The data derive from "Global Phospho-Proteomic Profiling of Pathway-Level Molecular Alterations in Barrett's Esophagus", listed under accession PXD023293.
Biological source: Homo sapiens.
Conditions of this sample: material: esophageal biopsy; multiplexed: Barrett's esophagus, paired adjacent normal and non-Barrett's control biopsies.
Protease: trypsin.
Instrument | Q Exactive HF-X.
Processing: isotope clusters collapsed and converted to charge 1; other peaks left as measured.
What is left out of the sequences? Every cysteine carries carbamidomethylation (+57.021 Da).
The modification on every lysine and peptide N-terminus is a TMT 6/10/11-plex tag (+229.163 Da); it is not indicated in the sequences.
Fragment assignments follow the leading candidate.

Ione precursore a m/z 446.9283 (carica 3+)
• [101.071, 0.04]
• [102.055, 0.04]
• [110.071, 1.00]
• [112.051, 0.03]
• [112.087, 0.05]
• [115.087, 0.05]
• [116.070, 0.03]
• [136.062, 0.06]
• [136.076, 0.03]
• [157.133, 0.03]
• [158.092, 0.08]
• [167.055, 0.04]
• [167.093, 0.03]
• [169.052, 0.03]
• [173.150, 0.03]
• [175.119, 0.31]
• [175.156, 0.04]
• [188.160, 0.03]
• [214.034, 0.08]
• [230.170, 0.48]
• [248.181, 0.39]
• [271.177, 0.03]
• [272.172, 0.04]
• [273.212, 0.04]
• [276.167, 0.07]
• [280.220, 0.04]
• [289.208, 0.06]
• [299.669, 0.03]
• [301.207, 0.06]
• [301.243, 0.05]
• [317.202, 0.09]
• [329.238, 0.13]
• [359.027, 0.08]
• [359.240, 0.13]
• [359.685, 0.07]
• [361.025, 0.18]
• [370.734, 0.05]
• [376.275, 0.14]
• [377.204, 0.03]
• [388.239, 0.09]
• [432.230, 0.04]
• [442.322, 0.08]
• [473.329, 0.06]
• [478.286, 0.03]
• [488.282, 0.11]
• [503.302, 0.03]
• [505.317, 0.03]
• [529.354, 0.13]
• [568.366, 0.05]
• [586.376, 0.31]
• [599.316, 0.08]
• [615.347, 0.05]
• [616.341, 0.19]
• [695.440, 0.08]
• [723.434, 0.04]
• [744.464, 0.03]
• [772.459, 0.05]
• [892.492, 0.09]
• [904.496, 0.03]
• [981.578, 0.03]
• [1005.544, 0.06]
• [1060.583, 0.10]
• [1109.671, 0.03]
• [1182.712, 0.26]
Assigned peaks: 175.119: y1; 359.240: y3; 488.282: y4; 616.341: y5; 377.204: y6^2; 329.238: b1; 442.322: b2; 529.354: b3; 586.376: b4; 723.434: b5; 158.092: y1-NH3; 271.177: y2-NH3; 599.316: y5-NH3; 299.669: y5-H2O^2; 568.366: b4-H2O; 301.243: a1; 695.440: a5; 101.071: Q immonium; 102.055: E immonium; 110.071: H immonium; 112.087: R-NH3 immonium; 230.170: whole tag
ID: VISGHQEALR - almost certain, 99%
Chemical formula: C55[13C]4H100N17[15N]O17 | Theoretical neutral mass: 1337.7618 Da | Precursor mass error: +0.9 ppm | Matched intensity: 55% | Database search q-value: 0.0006 | Protein match: Malonyl-CoA-acyl carrier protein transacylase, mitochondrial (MCAT, Q8IVS2) | Residues the ladder does not order: A8-L9